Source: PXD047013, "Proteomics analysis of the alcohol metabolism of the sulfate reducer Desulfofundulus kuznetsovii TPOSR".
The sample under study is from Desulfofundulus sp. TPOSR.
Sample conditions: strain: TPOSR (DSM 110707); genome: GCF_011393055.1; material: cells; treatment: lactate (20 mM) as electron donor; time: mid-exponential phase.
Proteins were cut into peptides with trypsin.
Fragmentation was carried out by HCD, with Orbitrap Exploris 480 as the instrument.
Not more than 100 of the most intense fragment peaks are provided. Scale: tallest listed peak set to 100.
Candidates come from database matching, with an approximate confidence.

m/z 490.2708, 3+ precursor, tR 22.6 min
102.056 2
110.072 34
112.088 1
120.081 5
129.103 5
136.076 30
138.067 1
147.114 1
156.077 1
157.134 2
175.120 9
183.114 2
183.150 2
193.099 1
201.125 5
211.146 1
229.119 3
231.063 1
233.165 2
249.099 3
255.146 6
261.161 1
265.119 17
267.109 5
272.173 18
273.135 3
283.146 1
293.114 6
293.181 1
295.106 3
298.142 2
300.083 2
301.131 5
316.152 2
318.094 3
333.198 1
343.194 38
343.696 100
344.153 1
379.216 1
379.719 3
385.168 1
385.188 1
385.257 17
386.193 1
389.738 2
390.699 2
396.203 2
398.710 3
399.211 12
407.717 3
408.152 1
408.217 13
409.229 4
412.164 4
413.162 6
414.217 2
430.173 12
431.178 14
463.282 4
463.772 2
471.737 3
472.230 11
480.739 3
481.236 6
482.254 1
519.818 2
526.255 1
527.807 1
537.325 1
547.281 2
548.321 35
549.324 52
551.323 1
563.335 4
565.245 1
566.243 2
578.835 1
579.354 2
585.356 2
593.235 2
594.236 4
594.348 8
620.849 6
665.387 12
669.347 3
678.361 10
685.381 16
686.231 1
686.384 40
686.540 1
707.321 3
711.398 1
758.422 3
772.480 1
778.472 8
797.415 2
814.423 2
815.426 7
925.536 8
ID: LDDSLFLAGKHPR
Confidence in the match: 0.99
Precursor mass error: +4.9 ppm
Matched intensity: 25%
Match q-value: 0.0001
Neutral mass: 1467.791 Da
Stretches of unproven order: none
Peak labels: [(110.072, "Imm-H"), (272.173, "y(2)"), (431.178, "b(4)"), (665.387, "y(6)"), (678.361, "y(12)++"), (175.120, "y(1)"), (778.472, "y(7)"), (925.536, "y(8)"), (594.348, "y(5)"), (255.146, "y(2)-NH3"), (413.162, "b(4)-H2O"), (620.849, "y(11)++"), (120.081, "Imm-F"), (201.125, "a(2)"), (563.335, "y(10)++"), (409.229, "y(3)"), (318.094, "int. DDS"), (229.119, "b(2)"), (669.347, "y(12)-H2O++"), (300.083, "int. DDS-H2O"), (389.738, "y(7)++"), (519.818, "y(9)++"), (316.152, "a(3)"), (537.325, "y(4)"), (526.255, "b(5)-H2O"), (112.088, "Imm-R-NH3"), (333.198, "y(6)++")]